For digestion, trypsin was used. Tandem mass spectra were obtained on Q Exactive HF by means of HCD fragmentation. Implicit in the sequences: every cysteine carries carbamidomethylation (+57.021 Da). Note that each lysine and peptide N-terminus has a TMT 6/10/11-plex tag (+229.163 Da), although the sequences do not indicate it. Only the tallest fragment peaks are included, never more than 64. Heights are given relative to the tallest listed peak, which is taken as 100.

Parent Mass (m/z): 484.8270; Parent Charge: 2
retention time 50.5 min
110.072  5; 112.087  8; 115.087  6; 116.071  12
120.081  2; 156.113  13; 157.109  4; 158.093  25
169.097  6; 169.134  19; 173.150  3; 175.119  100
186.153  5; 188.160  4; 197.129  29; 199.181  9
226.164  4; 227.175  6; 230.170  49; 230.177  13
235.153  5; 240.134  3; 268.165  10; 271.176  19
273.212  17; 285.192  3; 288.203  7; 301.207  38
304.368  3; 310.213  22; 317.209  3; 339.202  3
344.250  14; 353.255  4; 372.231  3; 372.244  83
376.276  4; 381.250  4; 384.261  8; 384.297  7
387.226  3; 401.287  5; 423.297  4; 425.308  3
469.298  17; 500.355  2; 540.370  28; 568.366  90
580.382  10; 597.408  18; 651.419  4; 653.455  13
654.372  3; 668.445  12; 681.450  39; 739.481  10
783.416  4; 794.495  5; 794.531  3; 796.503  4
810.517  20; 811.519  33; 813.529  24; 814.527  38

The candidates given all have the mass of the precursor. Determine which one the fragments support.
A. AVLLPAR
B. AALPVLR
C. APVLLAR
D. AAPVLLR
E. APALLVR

It's D: AAPVLLR.

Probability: 0.99
What each peak is: 112.087: R-NH3 immonium | 157.109: y1-H2O | 158.093: y1-NH3 | 169.097: internal AP | 169.134: internal PV-CO | 175.119: y1 | 197.129: internal PV | 199.181: internal LL-CO | 227.175: internal LL | 230.170: tag ion | 268.165: internal APV | 271.176: y2-NH3 | 273.212: a1 | 288.203: y2 | 301.207: b1 | 310.213: internal PVL | 344.250: a2 | 372.244: b2 | 381.250: internal APVL | 384.261: y3-NH3 | 401.287: y3 | 423.297: internal PVLL | 469.298: b3 | 500.355: y4 | 540.370: a4 | 568.366: b4 | 580.382: y5-NH3 | 597.408: y5 | 651.419: y6-NH3 | 653.455: a5 | 668.445: y6 | 681.450: b5 | 794.531: b6